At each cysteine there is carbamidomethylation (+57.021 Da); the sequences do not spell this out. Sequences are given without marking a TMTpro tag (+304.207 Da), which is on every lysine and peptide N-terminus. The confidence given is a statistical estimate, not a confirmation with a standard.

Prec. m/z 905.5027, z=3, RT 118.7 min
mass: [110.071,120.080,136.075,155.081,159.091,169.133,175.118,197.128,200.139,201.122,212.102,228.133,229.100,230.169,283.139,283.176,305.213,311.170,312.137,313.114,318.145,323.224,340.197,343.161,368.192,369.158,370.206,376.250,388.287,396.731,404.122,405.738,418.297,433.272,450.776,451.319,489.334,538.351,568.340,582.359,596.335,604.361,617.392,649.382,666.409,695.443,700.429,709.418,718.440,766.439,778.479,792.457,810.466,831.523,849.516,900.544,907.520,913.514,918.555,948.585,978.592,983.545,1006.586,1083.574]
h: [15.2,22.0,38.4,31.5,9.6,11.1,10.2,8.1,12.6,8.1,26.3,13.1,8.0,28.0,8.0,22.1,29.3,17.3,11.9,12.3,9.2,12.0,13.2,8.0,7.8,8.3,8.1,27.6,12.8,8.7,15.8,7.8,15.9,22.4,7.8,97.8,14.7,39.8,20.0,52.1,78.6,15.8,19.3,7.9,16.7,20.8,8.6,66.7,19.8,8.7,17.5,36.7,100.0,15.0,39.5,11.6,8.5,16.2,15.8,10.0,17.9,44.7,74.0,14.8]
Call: AGYITPVPGGVGPMTVAM(ox)LMK [near certain, 98%]
PTMs: oxidation on M18
Formula: C110[13C]14H206N24[15N]4O32S3
Matched intensity: 63%
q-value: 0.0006
Species: Mus musculus
Stretches of unproven order: P8-V16, A17-M18
Fragment annotation: imm. Y at 136.075; internal PG at 155.081; internal PV-CO at 169.133; internal PV at 197.128; internal TV at 201.122; internal PGG at 212.102; internal PM at 229.100; tag ion at 305.213; internal VPGG at 311.170; internal VAM(ox) at 318.145; internal PGGVG at 368.192; b1+ at 376.250; b2+ at 433.272; y1+ at 451.319; a3+ at 568.340; y2+ at 582.359; b3+ at 596.335; y3+ at 695.443; b4+ at 709.418; y4-CH4SO+ at 778.479; b5-H2O+ at 792.457; b5+ at 810.466; y5-CH4SO+ at 849.516; b6+ at 907.520; y5+ at 913.514; y6-CH4SO+ at 948.585; a7+ at 978.592; b7+ at 1006.586

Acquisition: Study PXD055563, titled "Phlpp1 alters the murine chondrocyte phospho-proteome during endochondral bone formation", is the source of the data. The origin of the sample is Mus musculus. Recorded for this sample: material: chondrocytes; extract: total protein (unenriched); fraction: 09. Proteolytic enzyme: trypsin. The peptides were measured on Orbitrap Fusion Lumos.